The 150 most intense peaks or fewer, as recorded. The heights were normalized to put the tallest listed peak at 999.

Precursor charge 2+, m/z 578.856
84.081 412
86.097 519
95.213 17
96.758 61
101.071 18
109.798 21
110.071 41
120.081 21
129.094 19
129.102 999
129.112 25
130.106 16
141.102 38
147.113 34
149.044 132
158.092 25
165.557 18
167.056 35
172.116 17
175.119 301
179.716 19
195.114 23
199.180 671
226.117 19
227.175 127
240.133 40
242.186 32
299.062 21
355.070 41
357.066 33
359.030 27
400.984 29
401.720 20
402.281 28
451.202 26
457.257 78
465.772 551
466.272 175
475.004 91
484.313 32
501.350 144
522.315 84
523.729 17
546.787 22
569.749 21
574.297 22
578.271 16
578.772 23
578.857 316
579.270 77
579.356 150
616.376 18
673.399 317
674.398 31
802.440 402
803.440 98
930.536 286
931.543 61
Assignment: LIKEGDVVKR
Probability: 99%
Next best: none in contention
PTMs: none; Calculated mass: 1155.6976 Da; Share of listed intensity explained: 70%; Bonds covered: 8 of 9; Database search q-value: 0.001; Measured neutral mass: 1155.697 Da
Explained peaks: 175.119: y1 | 402.281: y3 | 501.350: y4 | 616.376: y5 | 673.399: y6 | 802.440: y7 | 401.720: y7^2 | 930.536: y8 | 465.772: y8^2 | 522.315: y9^2 | 227.175: b2 | 484.313: b4 | 158.092: y1-NH3 | 457.257: y8-NH3^2 | 199.180: a2 | 578.857: prec^2 | 242.186: int. IK | 84.081: imm(K-NH3) | 86.097: imm(L/I) | 129.112: imm(R) | 466.272: y8^2+i | 579.356: prec^2+i | 674.398: y6+i | 803.440: y7+i | 931.543: y8+i

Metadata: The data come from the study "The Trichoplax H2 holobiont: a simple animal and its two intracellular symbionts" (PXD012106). The analysed material came from Trichoplax sp. H2. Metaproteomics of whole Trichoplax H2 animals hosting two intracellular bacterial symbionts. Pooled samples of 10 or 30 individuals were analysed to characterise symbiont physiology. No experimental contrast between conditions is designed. The sample: material: whole animals. Cleaved with trypsin. Mass spectrometer: Q Exactive. Fragmentation method: HCD.